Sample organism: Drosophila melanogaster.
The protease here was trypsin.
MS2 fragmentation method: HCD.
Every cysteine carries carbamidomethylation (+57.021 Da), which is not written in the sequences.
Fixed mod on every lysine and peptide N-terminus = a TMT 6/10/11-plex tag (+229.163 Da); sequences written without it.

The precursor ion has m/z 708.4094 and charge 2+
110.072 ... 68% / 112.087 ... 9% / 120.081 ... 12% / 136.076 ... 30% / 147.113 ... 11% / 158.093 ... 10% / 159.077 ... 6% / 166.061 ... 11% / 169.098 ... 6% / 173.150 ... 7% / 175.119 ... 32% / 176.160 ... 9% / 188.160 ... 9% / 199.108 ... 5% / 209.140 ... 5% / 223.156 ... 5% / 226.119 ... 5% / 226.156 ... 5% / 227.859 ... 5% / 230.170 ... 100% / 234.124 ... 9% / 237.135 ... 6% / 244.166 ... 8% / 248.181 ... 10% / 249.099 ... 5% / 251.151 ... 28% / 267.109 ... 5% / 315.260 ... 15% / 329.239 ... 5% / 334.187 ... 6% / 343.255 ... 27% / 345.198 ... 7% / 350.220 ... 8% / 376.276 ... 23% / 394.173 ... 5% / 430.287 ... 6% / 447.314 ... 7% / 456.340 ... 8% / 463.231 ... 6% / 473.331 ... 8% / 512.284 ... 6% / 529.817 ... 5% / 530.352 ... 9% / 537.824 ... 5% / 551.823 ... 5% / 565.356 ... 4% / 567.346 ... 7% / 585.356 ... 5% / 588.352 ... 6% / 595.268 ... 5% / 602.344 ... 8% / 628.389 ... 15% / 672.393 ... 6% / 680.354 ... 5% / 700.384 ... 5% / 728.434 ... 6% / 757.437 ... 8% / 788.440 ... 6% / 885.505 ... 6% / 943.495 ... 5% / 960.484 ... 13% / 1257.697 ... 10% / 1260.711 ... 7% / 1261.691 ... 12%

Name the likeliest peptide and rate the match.
  LIGDEEGPK [secure]

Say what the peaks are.
376.276 = y1 | 473.331 = y2 | 530.352 = y3 | 788.440 = y5 | 960.484 = y7 | 343.255 = b1 | 456.340 = b2 | 628.389 = b4 | 757.437 = b5 | 943.495 = b7 | 315.260 = a1 | 230.170 = whole tag